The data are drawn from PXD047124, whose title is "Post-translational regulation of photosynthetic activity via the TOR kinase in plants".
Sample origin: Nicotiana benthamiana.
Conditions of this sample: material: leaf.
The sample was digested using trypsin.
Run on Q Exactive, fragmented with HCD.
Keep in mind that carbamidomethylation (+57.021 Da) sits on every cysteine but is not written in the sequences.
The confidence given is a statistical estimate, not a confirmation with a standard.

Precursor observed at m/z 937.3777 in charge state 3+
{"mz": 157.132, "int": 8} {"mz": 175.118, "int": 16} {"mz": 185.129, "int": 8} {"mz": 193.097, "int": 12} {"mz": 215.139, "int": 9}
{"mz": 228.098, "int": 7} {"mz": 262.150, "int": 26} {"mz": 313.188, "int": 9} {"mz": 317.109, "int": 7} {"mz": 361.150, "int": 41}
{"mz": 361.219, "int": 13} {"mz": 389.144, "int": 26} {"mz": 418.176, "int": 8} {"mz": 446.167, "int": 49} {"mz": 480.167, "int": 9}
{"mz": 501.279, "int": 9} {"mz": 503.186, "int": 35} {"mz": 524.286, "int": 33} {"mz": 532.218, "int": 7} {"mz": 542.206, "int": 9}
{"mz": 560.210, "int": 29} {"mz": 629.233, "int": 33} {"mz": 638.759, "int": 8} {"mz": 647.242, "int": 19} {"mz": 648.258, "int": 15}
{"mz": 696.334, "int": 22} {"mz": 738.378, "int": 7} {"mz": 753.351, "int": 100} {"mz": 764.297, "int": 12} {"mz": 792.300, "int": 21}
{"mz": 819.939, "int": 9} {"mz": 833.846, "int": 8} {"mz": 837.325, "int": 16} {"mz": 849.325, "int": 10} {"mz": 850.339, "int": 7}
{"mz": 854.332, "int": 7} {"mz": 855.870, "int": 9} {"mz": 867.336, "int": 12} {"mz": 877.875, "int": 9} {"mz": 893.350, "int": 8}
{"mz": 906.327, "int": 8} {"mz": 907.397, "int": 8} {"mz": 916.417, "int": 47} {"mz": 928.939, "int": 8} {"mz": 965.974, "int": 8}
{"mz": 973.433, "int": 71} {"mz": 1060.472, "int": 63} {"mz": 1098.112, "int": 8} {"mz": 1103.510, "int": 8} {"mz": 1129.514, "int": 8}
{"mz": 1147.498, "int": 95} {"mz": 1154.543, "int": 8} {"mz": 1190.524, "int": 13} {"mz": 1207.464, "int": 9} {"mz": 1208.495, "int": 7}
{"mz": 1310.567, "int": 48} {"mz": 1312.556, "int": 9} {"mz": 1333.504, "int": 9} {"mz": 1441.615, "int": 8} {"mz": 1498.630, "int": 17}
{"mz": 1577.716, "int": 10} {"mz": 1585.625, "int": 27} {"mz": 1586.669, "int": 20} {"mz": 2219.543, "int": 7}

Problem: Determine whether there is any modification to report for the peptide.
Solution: Yes, the peptide carries cyclisation to pyroglutamate on the N-terminus.

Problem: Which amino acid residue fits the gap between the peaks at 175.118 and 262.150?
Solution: The separation is 87.032, consistent with serine (S) at residue mass 87.032.

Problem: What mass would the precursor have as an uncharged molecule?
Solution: From (m/z − 1.00728) × 3 we get 2809.111 Da.

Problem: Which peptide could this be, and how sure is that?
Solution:
  [-17.0265]-QGGYGGGSYGGSDVSGMYSSGYGGDYVSR (prob. 99%)

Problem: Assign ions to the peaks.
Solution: 175.118: y1, 262.150: y2, 361.219: y3, 524.286: y4, 696.334: y6, 753.351: y7, 916.417: y8, 973.433: y9, 1060.472: y10, 1147.498: y11, 1310.567: y12, 1441.615: y13, 1498.630: y14, 389.144: b4, 446.167: b5, 503.186: b6, 560.210: b7, 647.242: b8, 867.336: b10, 833.846: y16-18(2+), 1312.556: y27-18(2+), 542.206: b7-18, 629.233: b8-18, 792.300: b9-18, 849.325: b10-18, 906.327: b11-18, 1207.464: b14-18, 361.150: a4, 532.218: a7, 317.109: internal-GGSD